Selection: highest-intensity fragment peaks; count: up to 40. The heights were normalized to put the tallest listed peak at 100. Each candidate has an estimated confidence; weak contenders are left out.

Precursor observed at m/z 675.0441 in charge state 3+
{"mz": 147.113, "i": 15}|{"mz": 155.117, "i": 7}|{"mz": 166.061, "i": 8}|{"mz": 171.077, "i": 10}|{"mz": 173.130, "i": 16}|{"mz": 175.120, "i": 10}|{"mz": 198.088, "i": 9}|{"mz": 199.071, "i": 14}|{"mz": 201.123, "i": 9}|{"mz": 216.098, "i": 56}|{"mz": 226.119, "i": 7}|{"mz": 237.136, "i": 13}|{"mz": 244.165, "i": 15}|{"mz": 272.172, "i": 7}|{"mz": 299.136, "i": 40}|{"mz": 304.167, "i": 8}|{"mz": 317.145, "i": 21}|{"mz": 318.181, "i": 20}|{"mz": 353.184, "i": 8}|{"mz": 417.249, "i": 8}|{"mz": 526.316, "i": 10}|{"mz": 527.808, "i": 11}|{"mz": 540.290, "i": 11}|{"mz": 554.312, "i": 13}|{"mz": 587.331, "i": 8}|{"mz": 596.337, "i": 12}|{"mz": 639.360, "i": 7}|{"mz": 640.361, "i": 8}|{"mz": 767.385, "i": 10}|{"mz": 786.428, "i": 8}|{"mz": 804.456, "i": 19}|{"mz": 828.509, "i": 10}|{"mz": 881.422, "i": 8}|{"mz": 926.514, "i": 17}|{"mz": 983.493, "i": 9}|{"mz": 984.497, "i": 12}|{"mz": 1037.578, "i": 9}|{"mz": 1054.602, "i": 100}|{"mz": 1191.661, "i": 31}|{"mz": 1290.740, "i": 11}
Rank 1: TNTVGFIVHPEANRVQIK
Estimated confidence: 0.99
Matched intensity: 73%; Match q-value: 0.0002; Species: Nitrospira moscoviensis; Order taken from the database: T1-N2, G5-I7, P10-E11, A12-R14, V15-I17
Explained peaks:
y1	147.113
internal-TV-CO	173.130
b2-H2O	198.088
b2-NH3	199.071
internal-TV	201.123
b2	216.098
internal-VH	237.136
y4²⁺	244.165
b3-H2O	299.136
internal-VGF	304.167
b3	317.145
internal-GFI	318.181
internal-VGFI	417.249
y9²⁺	527.808
y10-H2O²⁺	587.331
y10²⁺	596.337
y14²⁺	804.456
y7	828.509
y9-NH3	1037.578
y9	1054.602
y10	1191.661
y11	1290.740

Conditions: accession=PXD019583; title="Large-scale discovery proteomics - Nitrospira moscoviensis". The biological source of the sample is Nitrospira moscoviensis. Soluble proteins: bead/sonication lysis, TCA precipitation, urea, DTT/IAM, trypsin, high pH RP fractionation (8 fractions). Membranes: French press, ultracentrifugation, DDM solubilisation, LysC/trypsin/chymotrypsin digests, Oasis HLB. Nano-LC DDA on Q Exactive Plus, duplicate injections. The sample: strain: M-1; genome: NZ_CP011801.1; material: cells; medium: NOB mineral salts medium with nitrite; setting: membrane bioreactor, steady state; extract: membrane protein fraction (DDM solubilised). Protease used: trypsin.